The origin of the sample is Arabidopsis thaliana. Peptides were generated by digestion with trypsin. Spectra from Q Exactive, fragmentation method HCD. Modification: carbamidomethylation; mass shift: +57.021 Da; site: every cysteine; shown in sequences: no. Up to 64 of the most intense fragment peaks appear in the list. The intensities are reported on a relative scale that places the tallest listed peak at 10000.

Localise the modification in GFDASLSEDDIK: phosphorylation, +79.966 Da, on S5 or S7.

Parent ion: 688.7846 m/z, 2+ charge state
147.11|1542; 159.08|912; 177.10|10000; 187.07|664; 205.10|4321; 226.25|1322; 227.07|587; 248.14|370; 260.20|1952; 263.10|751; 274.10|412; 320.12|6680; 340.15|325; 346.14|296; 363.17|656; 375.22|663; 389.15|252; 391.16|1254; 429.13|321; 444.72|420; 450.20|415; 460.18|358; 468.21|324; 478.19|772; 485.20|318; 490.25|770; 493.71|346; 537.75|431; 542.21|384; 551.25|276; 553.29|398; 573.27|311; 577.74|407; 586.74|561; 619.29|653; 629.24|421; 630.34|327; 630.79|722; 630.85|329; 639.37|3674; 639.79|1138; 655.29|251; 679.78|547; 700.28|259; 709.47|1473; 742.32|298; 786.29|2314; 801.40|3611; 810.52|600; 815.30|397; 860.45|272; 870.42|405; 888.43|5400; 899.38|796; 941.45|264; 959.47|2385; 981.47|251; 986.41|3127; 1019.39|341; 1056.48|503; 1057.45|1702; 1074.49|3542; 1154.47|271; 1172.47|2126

Modification at S7 explains b5 at 478.19, y6 at 786.29 and y7 at 899.38; modification at S5 does not. The peptide is GFDASLS[Phospho]EDDIK; the site is S7.

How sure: 0.99
Fragment matches: 147.11 [y1] | 159.08 [internal AS] | 177.10 [a2] | 187.07 [internal DA] | 205.10 [b2] | 260.20 [y2] | 263.10 [internal FD] | 274.10 [internal DAS] | 320.12 [b3] | 363.17 [a4] | 375.22 [y3] | 391.16 [b4] | 444.72 [y8-H3PO4²⁺] | 450.20 [y7²⁺] | 460.18 [b5-H2O] | 478.19 [b5] | 490.25 [y4] | 493.71 [y8²⁺] | 537.75 [y10-H3PO4²⁺] | 573.27 [b6-H2O] | 577.74 [y10-H2O²⁺] | 586.74 [y10²⁺] | 619.29 [y5] | 639.79 [p-H3PO4²⁺] | 679.78 [p-H2O²⁺] | 786.29 [y6] | 801.40 [y7-H3PO4] | 888.43 [y8-H3PO4] | 899.38 [y7] | 959.47 [y9-H3PO4] | 986.41 [y8] | 1019.39 [b10-H3PO4] | 1057.45 [y9] | 1074.49 [y10-H3PO4] | 1154.47 [y10-H2O] | 1172.47 [y10]